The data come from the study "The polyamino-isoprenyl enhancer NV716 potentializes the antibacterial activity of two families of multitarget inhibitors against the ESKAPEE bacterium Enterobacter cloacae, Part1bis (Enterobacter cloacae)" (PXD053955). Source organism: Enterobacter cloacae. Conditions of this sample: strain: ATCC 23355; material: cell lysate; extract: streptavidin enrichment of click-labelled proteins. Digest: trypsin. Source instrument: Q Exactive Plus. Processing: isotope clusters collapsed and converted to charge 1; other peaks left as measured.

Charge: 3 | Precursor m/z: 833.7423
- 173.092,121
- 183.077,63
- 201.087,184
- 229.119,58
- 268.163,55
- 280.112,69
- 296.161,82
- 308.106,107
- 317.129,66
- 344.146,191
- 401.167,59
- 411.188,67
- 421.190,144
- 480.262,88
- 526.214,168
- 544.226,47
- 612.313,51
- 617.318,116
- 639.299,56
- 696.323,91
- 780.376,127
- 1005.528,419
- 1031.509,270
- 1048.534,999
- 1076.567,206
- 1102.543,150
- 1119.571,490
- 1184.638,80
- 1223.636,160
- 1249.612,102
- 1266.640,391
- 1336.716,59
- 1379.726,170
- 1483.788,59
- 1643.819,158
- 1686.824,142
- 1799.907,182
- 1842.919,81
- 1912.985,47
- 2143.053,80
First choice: unknown
Precursor neutral mass: 2498.205 Da